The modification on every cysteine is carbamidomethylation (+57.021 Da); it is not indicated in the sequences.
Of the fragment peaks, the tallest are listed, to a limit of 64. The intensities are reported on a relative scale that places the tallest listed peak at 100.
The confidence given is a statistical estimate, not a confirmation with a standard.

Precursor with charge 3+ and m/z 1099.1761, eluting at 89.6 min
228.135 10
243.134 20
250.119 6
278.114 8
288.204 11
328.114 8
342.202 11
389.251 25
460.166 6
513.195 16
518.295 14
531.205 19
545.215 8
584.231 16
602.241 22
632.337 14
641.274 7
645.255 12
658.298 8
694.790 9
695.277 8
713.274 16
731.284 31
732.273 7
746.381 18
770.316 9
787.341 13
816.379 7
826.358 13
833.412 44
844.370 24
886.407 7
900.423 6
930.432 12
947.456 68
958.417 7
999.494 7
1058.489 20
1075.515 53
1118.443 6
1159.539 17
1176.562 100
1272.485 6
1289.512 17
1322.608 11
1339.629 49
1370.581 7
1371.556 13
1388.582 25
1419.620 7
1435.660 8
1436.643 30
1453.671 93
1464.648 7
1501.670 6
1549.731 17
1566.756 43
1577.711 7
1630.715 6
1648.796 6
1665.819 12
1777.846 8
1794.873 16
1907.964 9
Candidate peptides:
1. DTEGGAAEINCNGVIEVINYTQNSNNETLR: 0.99
Modifications: only the fixed ones | Formula: C134H215N41O54S | Precursor error: +0.2 ppm | Backbone bonds with an ion: 23 of 29 | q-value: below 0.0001 | Source protein: SRSF protein kinase 1 (SRPK1, Q96SB4) | Location: 346-375 | Species: Homo sapiens
Peak identities: 288.20 is y2, 389.25 is y3, 518.30 is y4, 632.34 is y5, 746.38 is y6, 833.41 is y7, 947.46 is y8, 1075.52 is y9, 1176.56 is y10, 1339.63 is y11, 1453.67 is y12, 1566.76 is y13, 1665.82 is y14, 1794.87 is y15, 1907.96 is y16, 460.17 is b5, 531.21 is b6, 602.24 is b7, 731.28 is b8, 844.37 is b9, 958.42 is b10, 1118.44 is b11, 1289.51 is b13, 1388.58 is b14, 1501.67 is b15, 1630.72 is b16, 816.38 is y7-17, 930.43 is y8-17, 1058.49 is y9-17, 1159.54 is y10-17, 1322.61 is y11-17, 1435.66 is y12-18, 1436.64 is y12-17, 1549.73 is y13-17, 1648.80 is y14-17, 1777.85 is y15-17, 328.11 is b3-18, 513.20 is b6-18, 584.23 is b7-18, 713.27 is b8-18, 826.36 is b9-18, 1272.49 is b13-17, 1371.56 is b14-17, 228.14 is int. IN, 243.13 is int. EI, 250.12 is int. NY-28, 278.11 is int. NY, 342.20 is int. VIE

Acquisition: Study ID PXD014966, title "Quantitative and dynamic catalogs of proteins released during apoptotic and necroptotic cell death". The origin of the sample is Homo sapiens. The study maps proteins released by human myeloid cells undergoing TNF-induced apoptosis or necroptosis using label-free proteomics in time-course experiments. These runs are total proteomes of cells treated with vehicle, a caspase inhibitor, or TNF plus a SMAC mimetic for 1 to 7 hours. Protease for the digest: trypsin. Fragmentation mode: HCD.